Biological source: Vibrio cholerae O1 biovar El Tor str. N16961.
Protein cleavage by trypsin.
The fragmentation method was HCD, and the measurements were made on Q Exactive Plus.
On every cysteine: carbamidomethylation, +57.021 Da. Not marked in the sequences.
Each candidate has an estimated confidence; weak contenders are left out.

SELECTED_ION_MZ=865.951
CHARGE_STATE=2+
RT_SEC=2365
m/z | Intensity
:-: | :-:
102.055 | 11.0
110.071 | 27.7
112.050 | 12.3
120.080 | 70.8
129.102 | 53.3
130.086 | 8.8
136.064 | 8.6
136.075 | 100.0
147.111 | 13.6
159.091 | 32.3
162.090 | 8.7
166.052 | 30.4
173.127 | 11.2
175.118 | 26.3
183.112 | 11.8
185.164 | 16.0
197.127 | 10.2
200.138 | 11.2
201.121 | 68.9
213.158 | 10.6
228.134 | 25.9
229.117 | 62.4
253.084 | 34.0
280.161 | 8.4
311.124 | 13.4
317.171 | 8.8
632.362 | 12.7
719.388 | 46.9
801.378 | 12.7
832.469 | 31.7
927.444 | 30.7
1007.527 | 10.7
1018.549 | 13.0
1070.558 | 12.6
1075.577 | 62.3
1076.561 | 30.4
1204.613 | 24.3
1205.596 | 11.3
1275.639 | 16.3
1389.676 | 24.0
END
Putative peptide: EVLNAEGWLSTGDIVK (99%)
Molecular formula: C77H123N19O26 | Share of listed intensity explained: 53% | Bonds covered: 10 of 15 | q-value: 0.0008 | Source protein: Long-chain-fatty-acid--CoA ligase (VC_1985, Q9KQL3) | Organism: Vibrio cholerae | Neutral mass: 1729.887 Da | Residues the ladder does not order: E1-V2, T11-V15
Peaks accounted for: 102.055 = a1, 129.102 = y1-H2O, 130.086 = y1-NH3, 147.111 = y1, 159.091 = immonium W, 185.164 = int(VL-CO), 200.138 = int(LN-CO), 201.121 = a2, 213.158 = int(VL), 228.134 = int(LN), 229.117 = b2, 632.362 = y6, 719.388 = y7, 832.469 = y8, 1018.549 = y9, 1075.577 = y10, 1204.613 = y11, 1275.639 = y12, 1389.676 = y13